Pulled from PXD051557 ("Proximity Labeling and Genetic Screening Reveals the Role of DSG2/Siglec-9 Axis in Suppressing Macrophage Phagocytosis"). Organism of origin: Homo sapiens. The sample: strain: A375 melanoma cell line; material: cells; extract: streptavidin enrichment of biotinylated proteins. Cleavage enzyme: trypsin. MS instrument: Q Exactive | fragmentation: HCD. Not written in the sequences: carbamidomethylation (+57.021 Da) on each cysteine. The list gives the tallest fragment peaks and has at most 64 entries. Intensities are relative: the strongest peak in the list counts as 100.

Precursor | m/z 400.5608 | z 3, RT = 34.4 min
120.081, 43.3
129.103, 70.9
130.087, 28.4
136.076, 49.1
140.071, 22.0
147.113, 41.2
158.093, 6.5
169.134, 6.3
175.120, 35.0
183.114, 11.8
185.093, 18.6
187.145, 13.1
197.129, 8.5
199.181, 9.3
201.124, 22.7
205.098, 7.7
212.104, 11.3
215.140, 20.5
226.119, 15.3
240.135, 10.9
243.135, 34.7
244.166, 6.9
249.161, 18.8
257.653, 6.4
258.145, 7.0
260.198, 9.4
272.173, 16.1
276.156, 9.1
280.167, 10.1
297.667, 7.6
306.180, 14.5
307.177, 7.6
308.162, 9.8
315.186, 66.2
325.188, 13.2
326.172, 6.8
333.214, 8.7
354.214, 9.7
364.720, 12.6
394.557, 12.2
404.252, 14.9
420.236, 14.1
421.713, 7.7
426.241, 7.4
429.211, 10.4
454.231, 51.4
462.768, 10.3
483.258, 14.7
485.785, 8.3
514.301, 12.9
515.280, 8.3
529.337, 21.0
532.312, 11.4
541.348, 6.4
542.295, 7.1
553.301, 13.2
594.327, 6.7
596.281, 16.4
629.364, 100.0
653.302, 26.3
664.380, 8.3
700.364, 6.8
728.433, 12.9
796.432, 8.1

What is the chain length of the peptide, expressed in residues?
10 amino acid residues.

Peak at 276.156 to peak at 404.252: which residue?
The residue matching the gap of 128.096 is lysine (K), residue mass 128.095.

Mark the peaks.
y1 at 147.113, y2 at 276.156, y3 at 404.252, y4 at 532.312, y5 at 629.364, y5++ at 315.186, y6 at 728.433, y6++ at 364.720, y8++ at 485.785, y1-H2O at 129.103, y1-NH3 at 130.087, y2-H2O at 258.145, y4-H2O at 514.301, y4-NH3 at 515.280, y4-H2O++ at 257.653, y5-H2O++ at 306.180, y7-H2O++ at 420.236, b2-H2O at 212.104, b3-H2O at 325.188, b3-NH3 at 326.172, b4-H2O at 454.231, b5-H2O at 553.301, prec-H2O+++ at 394.557, internal VP-CO at 169.134, internal TL-CO at 187.145, internal VP at 197.129, internal TL at 215.140, internal PQ at 226.119, internal LE at 243.135, internal PQK at 354.214, internal PQKE at 483.258

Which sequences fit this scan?
QTLEVPQKEK
Conf.: 99%
Alternative assignments: none close

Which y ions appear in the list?
y1, y2, y3, y4, y5, y6 and y8.

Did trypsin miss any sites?
1 found, after K8.

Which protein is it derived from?
G patch domain-containing protein 1 (GPATCH1, Q9BRR8), residues 844 to 853.